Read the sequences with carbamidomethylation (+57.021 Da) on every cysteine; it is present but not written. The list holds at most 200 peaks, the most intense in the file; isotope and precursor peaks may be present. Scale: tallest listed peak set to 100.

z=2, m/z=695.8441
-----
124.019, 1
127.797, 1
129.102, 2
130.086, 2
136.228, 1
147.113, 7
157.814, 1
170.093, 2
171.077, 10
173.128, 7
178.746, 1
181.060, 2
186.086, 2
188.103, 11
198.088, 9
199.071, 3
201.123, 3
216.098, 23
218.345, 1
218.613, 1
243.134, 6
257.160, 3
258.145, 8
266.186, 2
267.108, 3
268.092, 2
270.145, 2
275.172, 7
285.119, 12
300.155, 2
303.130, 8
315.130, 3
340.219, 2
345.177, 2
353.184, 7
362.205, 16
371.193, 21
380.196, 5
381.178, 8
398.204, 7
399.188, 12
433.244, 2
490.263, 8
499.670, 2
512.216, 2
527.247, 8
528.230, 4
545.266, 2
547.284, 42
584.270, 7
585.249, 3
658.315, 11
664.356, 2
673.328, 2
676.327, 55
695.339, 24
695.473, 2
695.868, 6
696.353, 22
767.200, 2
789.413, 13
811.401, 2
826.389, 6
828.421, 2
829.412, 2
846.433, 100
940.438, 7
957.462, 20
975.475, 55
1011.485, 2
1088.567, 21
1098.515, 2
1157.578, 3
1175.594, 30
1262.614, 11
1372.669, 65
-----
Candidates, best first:
- QSSLEGIEGGASQK | 0.99
Matched intensity: 73%
Protein: Ecotropic viral integration site 5 ortholog isoform X1 (LOC113495583, A0A7E5VPF0)
Location: 491-504
Protein's organism: Trichoplusia ni
Observed mass: 1389.674 Da
Stretches of unproven order: none
Interpreted peaks: 129.102 (y1-H2O), 130.086 (y1-NH3), 147.113 (y1), 173.128 (internal-SL-CO), 186.086 (internal-GGA), 188.103 (a2), 198.088 (b2-H2O), 199.071 (b2-NH3), 201.123 (internal-SL), 216.098 (b2), 243.134 (internal-LE), 257.160 (y2-H2O), 258.145 (y2-NH3), 275.172 (y2), 285.119 (b3-H2O), 300.155 (internal-LEG), 303.130 (b3), 315.130 (internal-EGGA), 345.177 (y3-NH3), 362.205 (y3), 398.204 (b4-H2O), 399.188 (b4-NH3), 433.244 (y4), 490.263 (y5), 527.247 (b5-H2O), 528.230 (b5-NH3), 547.284 (y6), 584.270 (b6-H2O), 585.249 (b6-NH3), 658.315 (y7-H2O), 676.327 (y7), 789.413 (y8), 826.389 (b8-H2O), 828.421 (y9-H2O), 829.412 (y9-NH3), 846.433 (y9), 940.438 (b10-H2O), 957.462 (y10-H2O), 975.475 (y10), 1011.485 (b11-H2O), 1088.567 (y11), 1098.515 (b12-H2O), 1157.578 (y12-H2O), 1175.594 (y12), 1262.614 (y13)

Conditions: The study's record names Spodoptera frugiperda and Trichoplusia ni. The proteins underwent trypsin digestion. The peak lists were processed by MaxQuant, which moves fragments of known charge to their 1+ m/z.